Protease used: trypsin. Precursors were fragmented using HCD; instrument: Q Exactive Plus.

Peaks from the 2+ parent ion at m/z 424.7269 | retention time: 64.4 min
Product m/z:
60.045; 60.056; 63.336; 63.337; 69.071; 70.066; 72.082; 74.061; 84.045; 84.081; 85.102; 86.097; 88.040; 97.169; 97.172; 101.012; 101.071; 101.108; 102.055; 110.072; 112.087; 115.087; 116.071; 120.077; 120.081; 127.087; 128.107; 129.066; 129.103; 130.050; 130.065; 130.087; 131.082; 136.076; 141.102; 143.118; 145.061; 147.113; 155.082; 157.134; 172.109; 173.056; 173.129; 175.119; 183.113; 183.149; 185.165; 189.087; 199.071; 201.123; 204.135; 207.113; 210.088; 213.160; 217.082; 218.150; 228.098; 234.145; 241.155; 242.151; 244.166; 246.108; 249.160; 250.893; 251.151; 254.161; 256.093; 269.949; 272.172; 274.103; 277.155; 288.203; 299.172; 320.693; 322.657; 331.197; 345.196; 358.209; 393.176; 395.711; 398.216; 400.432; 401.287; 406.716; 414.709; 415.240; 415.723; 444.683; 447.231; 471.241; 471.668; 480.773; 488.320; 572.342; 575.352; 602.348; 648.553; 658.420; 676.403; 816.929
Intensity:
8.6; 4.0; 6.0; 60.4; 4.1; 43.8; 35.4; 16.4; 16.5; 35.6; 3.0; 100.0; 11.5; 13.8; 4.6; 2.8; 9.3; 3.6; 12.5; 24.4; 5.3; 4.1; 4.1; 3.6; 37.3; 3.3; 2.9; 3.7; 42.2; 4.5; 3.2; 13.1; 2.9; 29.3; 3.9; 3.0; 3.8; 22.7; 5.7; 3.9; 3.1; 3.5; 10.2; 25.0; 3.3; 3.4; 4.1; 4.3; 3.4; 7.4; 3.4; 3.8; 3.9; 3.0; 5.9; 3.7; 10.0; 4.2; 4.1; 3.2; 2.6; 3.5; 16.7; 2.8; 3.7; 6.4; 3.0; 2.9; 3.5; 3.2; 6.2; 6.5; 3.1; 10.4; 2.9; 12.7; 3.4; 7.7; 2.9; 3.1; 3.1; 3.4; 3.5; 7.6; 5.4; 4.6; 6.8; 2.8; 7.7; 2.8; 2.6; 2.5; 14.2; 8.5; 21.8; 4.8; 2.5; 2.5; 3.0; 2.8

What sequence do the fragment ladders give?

The precursor ion (m/z 424.7269, charge 2+) has a neutral mass of 847.439 Da.

The y-ion series, read from the C-terminus, with a start of 19.018 (water plus a proton):
y1 175.119: +156.101 = R
y2 288.203: +113.084 = L/I
y3 401.287: +113.084 = L/I
y4 488.320: +87.033 = S
y5 575.352: +87.032 = S
y6 676.403: +101.051 = T
From the last y ion to the intact peptide (MH+): 172.04 = a gap that could be D + G

Reading the b ions from the N-terminus, with a proton (1.007) as the start:
b2 173.056: +172.049 = a gap that could be D + G
b3 274.103: +101.047 = T

The steps fix (172.049 Da)TSSLLR, where a mass stands for residues that they leave open. L is written for L/I.

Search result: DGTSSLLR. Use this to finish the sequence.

172.049: DG, 172.048 by calculation
Its calculated mass is 847.440 Da, and the precursor gives 847.439.

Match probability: 0.99
Explained peaks: 86.10 [immonium L/I], 175.12 [y1], 575.35 [y5], 74.06 [immonium T], 488.32 [y4], 88.04 [a1], 60.05 [immonium S], 358.21 [y7-H2O 2+], 415.72 [prec-H2O 2+], 288.20 [y2], 112.09 [immonium R-NH3], 145.06 [a2], 246.11 [a3], 173.06 [b2], 401.29 [y3], 274.10 [b3], 256.09 [b3-H2O], 676.40 [y6]